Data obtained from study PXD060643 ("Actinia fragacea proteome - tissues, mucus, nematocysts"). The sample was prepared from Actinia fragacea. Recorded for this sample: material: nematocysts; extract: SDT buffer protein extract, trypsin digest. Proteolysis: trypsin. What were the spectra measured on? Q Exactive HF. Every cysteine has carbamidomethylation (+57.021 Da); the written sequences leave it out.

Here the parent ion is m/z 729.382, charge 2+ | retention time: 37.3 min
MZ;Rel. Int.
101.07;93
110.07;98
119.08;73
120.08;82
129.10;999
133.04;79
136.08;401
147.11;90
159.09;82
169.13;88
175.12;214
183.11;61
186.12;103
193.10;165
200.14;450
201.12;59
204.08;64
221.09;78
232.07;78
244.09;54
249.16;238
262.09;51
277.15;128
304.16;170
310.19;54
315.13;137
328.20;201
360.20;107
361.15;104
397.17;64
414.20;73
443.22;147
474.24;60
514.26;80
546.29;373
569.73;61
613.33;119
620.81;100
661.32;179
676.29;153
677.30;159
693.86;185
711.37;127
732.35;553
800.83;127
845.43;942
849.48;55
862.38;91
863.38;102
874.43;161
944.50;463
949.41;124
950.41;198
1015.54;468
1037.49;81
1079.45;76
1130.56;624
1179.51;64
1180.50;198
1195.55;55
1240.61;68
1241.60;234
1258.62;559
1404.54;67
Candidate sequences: {"AKQDAVIADLEER": "99%"}
PTMs: none
Chemical formula: C61H104N18O23
Matched intensity: 56%
Neutral mass: 1456.749 Da
Peak labels:
* 101.07 = imm. Q
* 175.12 = y_1
* 183.11 = b_2-NH3
* 200.14 = b_2
* 244.09 = internal QD
* 304.16 = y_2
* 310.19 = b_3-H2O
* 315.13 = internal QDA
* 328.20 = b_3
* 414.20 = internal QDAV
* 443.22 = b_4
* 514.26 = b_5
* 546.29 = y_4
* 613.33 = b_6
* 620.81 = y_11-H2O++
* 661.32 = y_5
* 693.86 = y_12++
* 732.35 = y_6
* 845.43 = y_7
* 944.50 = y_8
* 1015.54 = y_9
* 1130.56 = y_10
* 1240.61 = y_11-H2O
* 1241.60 = y_11-NH3
* 1258.62 = y_11
Apparently also in the isolation window: YLTESWGSGDQGR/2 at m/z 728.32, with b_2 277.15, y_3 360.20, y_7 676.29, y_8 862.38, y_9 949.41